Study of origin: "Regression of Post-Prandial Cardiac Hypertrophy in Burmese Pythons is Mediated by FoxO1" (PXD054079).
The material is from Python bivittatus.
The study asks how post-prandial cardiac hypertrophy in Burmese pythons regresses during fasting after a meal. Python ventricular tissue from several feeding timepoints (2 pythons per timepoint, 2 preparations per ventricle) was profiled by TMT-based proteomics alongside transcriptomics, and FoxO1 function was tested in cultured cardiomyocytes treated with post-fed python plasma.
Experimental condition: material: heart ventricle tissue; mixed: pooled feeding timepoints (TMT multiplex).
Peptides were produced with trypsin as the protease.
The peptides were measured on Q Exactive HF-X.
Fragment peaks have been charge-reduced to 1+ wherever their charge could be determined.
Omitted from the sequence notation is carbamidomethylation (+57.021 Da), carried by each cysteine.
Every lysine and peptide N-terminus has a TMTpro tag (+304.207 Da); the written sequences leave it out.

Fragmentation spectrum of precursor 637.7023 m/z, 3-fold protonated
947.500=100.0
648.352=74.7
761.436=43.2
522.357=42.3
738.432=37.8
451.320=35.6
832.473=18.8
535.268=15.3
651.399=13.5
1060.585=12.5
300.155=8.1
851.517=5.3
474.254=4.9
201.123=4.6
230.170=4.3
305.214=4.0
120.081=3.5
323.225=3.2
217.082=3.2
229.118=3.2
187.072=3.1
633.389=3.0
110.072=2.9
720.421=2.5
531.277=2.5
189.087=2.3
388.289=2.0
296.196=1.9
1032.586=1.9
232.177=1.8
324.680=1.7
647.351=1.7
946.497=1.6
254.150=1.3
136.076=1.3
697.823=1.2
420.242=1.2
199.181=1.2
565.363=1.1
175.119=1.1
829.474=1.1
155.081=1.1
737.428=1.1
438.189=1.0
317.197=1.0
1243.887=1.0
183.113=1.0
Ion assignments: {"183.113": "int(LS-18)", "187.072": "int(AD)", "189.087": "int(SE-28)", "201.123": "int(LS)", "217.082": "int(SE)", "229.118": "int(DL)", "300.155": "int(IAD)", "305.214": "cleaved tag", "317.197": "y3-18^2+", "420.242": "b1", "451.320": "y1", "522.357": "y2", "535.268": "b2", "633.389": "y3-18", "648.352": "b3", "651.399": "y3", "720.421": "y4-18", "737.428": "y11-18^2+", "738.432": "y4", "761.436": "b4", "832.473": "b5", "851.517": "y5", "947.500": "b6", "1032.586": "a7", "1060.585": "b7"}
Top hit: DDLIADLLSEAK
Posterior probability: 99%
Not ruled out: none
Mods: only the fixed ones
Molecular formula: C72[13C]14H145N15[15N]4O28
Monoisotopic mass: 1910.0858 Da
Explained intensity: 91%
Backbone bonds with an ion: 11 of 11
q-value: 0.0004
Taxon: Python bivittatus
Stretches of unproven order: none